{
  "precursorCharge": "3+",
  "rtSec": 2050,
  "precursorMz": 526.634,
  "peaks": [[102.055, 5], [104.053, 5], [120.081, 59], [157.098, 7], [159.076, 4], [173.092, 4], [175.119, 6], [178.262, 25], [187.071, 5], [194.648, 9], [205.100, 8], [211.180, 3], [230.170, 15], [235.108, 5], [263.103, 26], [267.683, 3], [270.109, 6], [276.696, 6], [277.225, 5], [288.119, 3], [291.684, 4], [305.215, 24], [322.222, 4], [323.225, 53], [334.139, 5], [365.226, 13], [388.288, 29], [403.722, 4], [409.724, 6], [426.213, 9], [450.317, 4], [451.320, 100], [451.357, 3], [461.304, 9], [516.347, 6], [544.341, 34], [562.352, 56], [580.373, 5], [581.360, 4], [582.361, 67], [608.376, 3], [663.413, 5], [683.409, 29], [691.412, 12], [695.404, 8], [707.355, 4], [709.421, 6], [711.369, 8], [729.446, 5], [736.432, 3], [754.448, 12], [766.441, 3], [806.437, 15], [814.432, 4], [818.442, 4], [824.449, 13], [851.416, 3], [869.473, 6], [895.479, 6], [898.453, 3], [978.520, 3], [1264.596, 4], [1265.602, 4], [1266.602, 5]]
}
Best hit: EK(tmtpro)FDATMK(tmtpro), probability 0.99
PTMs: a TMTpro tag on K2 and a TMTpro tag on K8 | Molecular formula: C58[13C]14H118N12[15N]4O20S | Matched intensity: 65% | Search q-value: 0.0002 | Taxon: Mus musculus | Observed mass: 1576.880 Da | Residues the ladder does not order: E1-K2
Peak identities: 451.320 [y1] | 582.361 [y2] | 291.684 [y2^2] | 683.409 [y3] | 754.448 [y4] | 869.473 [y5] | 562.352 [b2] | 709.421 [b3] | 824.449 [b4] | 895.479 [b5] | 736.432 [y4-H2O] | 544.341 [b2-H2O] | 691.412 [b3-H2O] | 806.437 [b4-H2O] | 403.722 [b4-H2O^2] | 978.520 [b6-H2O] | 102.055 [a1] | 159.076 [internal DA-CO] | 173.092 [internal AT] | 187.071 [internal DA] | 235.108 [internal FD-CO] | 263.103 [internal FD] | 270.109 [internal DAT-H2O] | 288.119 [internal DAT] | 334.139 [internal FDA] | 695.404 [internal K(tmtpro)FD] | 766.441 [internal K(tmtpro)FDA] | 104.053 [imm(M)] | 120.081 [imm(F)] | 305.215 [whole tag]

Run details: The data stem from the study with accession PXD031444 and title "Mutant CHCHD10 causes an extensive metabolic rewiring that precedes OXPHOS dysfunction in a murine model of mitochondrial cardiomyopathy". Material from Mus musculus was analysed. Sample details: material: heart. Proteins were cut into peptides with trypsin. The peptide ions were fragmented by HCD; the mass spectrometer was Orbitrap Fusion Lumos.